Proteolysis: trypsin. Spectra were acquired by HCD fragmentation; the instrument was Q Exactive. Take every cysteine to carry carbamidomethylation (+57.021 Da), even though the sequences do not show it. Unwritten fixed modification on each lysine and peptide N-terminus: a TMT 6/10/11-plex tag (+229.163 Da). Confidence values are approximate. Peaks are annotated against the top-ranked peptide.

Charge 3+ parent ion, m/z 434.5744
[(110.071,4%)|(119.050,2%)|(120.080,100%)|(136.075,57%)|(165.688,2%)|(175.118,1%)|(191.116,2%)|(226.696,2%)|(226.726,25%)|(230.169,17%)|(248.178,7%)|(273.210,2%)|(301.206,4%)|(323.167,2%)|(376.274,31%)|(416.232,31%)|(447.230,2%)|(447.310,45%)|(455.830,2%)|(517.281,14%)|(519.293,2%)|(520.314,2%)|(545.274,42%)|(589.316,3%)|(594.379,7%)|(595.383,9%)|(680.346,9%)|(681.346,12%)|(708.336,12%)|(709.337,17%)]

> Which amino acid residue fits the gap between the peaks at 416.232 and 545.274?
Between the peaks lies a gap of 129.042, matching glutamate (E), for which the residue mass is 129.043.

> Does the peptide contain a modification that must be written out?
Negative.

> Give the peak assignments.
* 376.274 = y(1)
* 447.310 = y(2)
* 594.379 = y(3)
* 301.206 = b(1)
* 416.232 = b(2)
* 545.274 = b(3)
* 708.336 = b(4)
* 273.210 = a(1)
* 517.281 = a(3)
* 680.346 = a(4)
* 120.080 = Imm-F
* 136.075 = Imm-Y
* 230.169 = intact tag

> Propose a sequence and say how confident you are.
* ADEYFAK | 99%